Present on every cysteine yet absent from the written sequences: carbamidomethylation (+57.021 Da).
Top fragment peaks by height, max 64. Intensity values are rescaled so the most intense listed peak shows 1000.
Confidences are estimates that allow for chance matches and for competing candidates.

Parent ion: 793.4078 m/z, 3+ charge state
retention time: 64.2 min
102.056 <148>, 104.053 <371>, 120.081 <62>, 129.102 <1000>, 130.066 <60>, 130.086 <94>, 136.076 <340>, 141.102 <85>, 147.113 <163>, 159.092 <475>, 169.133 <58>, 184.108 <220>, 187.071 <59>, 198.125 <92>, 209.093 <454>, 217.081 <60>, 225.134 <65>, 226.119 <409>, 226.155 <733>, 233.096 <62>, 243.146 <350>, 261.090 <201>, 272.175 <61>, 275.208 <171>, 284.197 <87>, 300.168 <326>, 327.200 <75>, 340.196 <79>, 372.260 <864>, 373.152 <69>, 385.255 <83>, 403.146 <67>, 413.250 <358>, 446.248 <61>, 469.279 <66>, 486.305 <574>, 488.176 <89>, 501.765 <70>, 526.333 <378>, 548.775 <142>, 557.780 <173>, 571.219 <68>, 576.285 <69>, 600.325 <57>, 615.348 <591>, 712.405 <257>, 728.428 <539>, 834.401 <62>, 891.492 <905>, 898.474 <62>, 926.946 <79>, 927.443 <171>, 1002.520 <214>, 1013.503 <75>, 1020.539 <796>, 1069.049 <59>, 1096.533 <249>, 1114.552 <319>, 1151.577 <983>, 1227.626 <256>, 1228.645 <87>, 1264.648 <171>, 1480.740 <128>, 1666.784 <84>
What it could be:
1. NKGIIWGEDTLMEYLENPKK (99%)
Mods: none | Theoretical neutral mass: 2377.1988 Da | Matched intensity: 91% | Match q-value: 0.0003 | Protein match: Cytochrome c (CYCS, P99999) | Location: 55-74 | Organism: Homo sapiens | Measured neutral mass: 2377.202 Da
Ion assignments: 102.056 = Imm-E, 104.053 = Imm-M, 129.102 = y1-H2O, 130.086 = y1-NH3, 136.076 = Imm-Y, 147.113 = y1, 159.092 = Imm-W, 187.071 = GE internal, 198.125 = b4-H2O++, 217.081 = DT internal, 225.134 = b2-H2O, 226.119 = b2-NH3, 226.155 = PK internal, 233.096 = ME-CO internal, 243.146 = b2, 261.090 = ME internal, 272.175 = a3, 275.208 = y2, 284.197 = GII internal, 300.168 = b3, 340.196 = NPK internal, 372.260 = y3, 373.152 = WGE internal, 385.255 = a4, 403.146 = GEDT internal, 413.250 = b4, 446.248 = y7++, 469.279 = y4-NH3, 486.305 = y4, 488.176 = WGED internal, 501.765 = y8-H2O++, 526.333 = b5, 548.775 = b10-H2O++, 557.780 = b10++, 576.285 = y9++, 615.348 = y5, 712.405 = b6, 728.428 = y6, 891.492 = y7, 898.474 = b8, 926.946 = y15++, 927.443 = y15++ isotope, 1002.520 = y8-H2O, 1013.503 = b9, 1020.539 = y8, 1096.533 = b10-H2O, 1114.552 = b10, 1151.577 = y9, 1227.626 = b11, 1264.648 = y10, 1480.740 = y12, 1666.784 = y14

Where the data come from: Organism: Homo sapiens. Protease used: trypsin. Acquisition was done on Q Exactive HF.